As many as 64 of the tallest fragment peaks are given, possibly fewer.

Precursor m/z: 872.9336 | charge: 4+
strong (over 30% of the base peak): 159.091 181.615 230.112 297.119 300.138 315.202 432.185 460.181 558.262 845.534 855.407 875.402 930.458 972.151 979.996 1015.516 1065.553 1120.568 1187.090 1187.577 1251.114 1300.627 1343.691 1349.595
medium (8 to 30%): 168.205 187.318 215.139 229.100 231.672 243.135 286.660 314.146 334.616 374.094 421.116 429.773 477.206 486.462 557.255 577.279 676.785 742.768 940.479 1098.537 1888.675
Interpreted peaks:
  315.202 y3+ +PAK
  930.458 y16++
  979.996 y17++ +V
  1015.516 y18++ +A
  1251.114 y22++
  314.146 b3+ +QGQ
  477.206 b4+ +Y
  875.402 b8+
  1120.568 y20-NH3++
  297.119 b3-NH3+
  460.181 b4-NH3+
  558.262 b5-H2O+
  300.138 PMA internal
Suggested sequence: QGQYVPMAIEDQVAVIYC(cam)GVRGHLDKMDPAK
Estimated probability: 0.90
Close rivals: none
PTMs: carbamidomethylation on C18
Formula: C152H242N42O46S3
Protein match: ATP synthase subunit alpha, mitochondrial (blw, P35381)
Protein's organism: Drosophila melanogaster
Neutral mass: 3487.705 Da
Stretches of unproven order: Q1-Q3, V5-A8, E10-V13, I16-D28, P29-K31

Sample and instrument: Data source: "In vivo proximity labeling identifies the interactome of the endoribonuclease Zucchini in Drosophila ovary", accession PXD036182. Species sampled: Drosophila melanogaster. TurboID proximity labeling in Drosophila ovaries was used to map the proximal proteome of the piRNA biogenesis endoribonuclease Zucchini (Zuc). Biotinylated peptides from ovaries expressing Zuc-TurboID were compared with a control TurboID construct, here a nuclear export signal (NES) TurboID. Recorded for this sample: material: ovary; extract: streptavidin-enriched biotinylated peptides. Peptides were produced with trypsin as the protease. The mass spectrometer used was Orbitrap Eclipse, with HCD as the fragmentation method.